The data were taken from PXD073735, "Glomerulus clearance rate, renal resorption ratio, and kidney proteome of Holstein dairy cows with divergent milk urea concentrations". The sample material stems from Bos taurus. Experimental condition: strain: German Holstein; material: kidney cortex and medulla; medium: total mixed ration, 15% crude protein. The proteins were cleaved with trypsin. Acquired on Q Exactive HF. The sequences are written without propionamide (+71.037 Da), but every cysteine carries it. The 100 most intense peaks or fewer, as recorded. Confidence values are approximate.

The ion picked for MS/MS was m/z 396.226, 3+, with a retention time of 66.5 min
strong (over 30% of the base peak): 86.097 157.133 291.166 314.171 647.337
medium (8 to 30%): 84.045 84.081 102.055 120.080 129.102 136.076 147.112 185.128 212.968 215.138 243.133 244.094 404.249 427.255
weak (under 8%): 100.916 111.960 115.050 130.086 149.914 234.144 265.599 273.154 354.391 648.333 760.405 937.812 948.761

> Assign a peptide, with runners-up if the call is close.
AIEILGGELGSK, 0.99

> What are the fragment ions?
| m/z | ion |
|---|---|
| 84.045 | E-H2O immonium |
| 84.081 | K-NH3 immonium |
| 86.097 | L/I immonium |
| 102.055 | E immonium |
| 115.050 | GG internal |
| 129.102 | y1-H2O |
| 130.086 | y1-NH3 |
| 147.112 | y1 |
| 157.133 | a2 |
| 185.128 | b2 |
| 215.138 | IE-CO internal |
| 234.144 | y2 |
| 243.133 | IE internal |
| 244.094 | GGE internal |
| 273.154 | y3-H2O |
| 291.166 | y3 |
| 314.171 | b3 |
| 404.249 | y4 |
| 427.255 | b4 |
| 647.337 | y7 |

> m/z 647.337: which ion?
For m/z 647.337, the assignment is y7: the last 7 residues (GGELGSK), charge 1+.